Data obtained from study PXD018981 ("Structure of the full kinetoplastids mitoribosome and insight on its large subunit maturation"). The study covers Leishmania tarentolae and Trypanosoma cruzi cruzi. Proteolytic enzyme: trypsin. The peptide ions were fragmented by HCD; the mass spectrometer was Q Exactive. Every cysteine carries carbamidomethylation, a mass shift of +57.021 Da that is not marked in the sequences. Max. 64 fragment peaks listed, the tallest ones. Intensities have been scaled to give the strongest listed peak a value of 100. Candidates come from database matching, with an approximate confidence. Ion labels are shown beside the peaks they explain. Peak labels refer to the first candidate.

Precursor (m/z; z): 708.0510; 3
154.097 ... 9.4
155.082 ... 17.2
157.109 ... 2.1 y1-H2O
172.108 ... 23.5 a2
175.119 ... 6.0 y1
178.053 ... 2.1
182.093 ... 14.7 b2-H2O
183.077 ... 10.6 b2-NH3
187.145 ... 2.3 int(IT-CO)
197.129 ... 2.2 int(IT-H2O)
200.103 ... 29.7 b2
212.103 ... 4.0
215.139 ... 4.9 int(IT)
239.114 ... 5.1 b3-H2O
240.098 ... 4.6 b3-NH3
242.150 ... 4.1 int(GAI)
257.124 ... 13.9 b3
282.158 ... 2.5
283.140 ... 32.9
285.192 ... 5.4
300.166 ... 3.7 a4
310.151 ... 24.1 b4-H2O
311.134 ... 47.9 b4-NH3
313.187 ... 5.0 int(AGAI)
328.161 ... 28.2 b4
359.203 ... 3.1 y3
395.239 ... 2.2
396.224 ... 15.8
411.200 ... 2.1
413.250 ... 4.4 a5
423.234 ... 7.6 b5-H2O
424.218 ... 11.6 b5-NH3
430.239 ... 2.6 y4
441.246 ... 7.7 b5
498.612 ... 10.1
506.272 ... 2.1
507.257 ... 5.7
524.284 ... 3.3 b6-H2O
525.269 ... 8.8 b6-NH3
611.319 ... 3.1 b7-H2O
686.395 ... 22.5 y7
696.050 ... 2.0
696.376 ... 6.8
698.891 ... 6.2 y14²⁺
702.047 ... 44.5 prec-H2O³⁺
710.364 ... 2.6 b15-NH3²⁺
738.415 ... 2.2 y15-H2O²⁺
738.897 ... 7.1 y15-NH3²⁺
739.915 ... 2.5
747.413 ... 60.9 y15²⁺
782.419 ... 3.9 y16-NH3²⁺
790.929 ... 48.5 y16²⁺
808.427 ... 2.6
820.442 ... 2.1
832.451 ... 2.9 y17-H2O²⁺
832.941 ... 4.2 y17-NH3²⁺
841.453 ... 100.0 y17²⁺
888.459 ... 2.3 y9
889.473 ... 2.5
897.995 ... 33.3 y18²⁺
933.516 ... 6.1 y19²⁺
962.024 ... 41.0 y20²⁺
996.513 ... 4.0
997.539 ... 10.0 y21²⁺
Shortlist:
1) QAGAITSPPAALRSDAGKAPSR [very high]
Molecular formula: C89H152N30O30
Theoretical neutral mass: 2121.1291 Da
Mass error: +1.0 ppm
Matched intensity: 84%